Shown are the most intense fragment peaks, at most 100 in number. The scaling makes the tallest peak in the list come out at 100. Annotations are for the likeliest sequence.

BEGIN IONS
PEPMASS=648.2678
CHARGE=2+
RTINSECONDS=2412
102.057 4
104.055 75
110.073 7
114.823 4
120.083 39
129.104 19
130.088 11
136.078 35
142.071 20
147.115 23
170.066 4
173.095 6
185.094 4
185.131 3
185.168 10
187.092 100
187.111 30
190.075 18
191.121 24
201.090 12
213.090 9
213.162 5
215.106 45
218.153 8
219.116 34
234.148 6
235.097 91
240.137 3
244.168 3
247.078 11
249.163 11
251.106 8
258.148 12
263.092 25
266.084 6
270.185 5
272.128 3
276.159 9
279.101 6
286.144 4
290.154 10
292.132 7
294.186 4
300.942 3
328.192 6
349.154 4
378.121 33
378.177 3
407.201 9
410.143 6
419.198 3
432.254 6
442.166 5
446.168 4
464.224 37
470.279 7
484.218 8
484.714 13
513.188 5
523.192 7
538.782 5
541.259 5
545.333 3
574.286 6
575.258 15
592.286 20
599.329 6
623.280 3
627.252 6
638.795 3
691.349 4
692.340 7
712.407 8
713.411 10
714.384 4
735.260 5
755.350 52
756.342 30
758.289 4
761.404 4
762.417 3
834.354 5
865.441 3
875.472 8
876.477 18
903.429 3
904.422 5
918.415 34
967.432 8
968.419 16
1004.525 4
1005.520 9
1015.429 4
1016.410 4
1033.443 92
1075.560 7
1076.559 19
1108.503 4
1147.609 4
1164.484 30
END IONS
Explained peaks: y1 +K 147.115 | y2 +E 276.159 | y3 +M 407.201 | y4 +G 464.224 | y5 +Q 592.286 | y6 +Y 755.350 | y6^2+ 378.177 | y7 +Y 918.415 | y8 +D 1033.443 | y9 +M 1164.484 | b2 +MM 263.092 | b3 +D 378.121 | y1-H2O 129.104 | y1-NH3 130.088 | y2-H2O 258.148 | y5-NH3 575.258 | y8-H2O 1015.429 | y8-NH3 1016.410 | a2 235.097 | internal MD 247.078 | internal DY-CO 251.106 | internal DY 279.101 | internal YQ 292.132 | internal YQG 349.154 | internal MDY 410.143 | internal DYY 442.166 | imm. E 102.057 | imm. M 104.055 | imm. Y 136.078
Ranking: {"MMDYYQGMEK": "99%"}
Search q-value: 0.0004
From protein: Heat-inducible transcription repressor HrcA (hrcA, A0A5F0N0W3)
Protein's organism: Carnobacterium divergens
Looks chimeric with: FAAEYLESHVK, 2+, precursor 647.34. Ions: b2 219.116 | b3 290.154 | b4 419.198 | y4 470.279 | y6 712.407 | y7 875.472 | y8 1004.525 | y9 1075.560

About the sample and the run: Sample conditions: material: bacterial cells; medium: meat simulation medium; time: exponential growth phase. Digestion of the proteins employed trypsin. Setup: Q Exactive HF-X, HCD.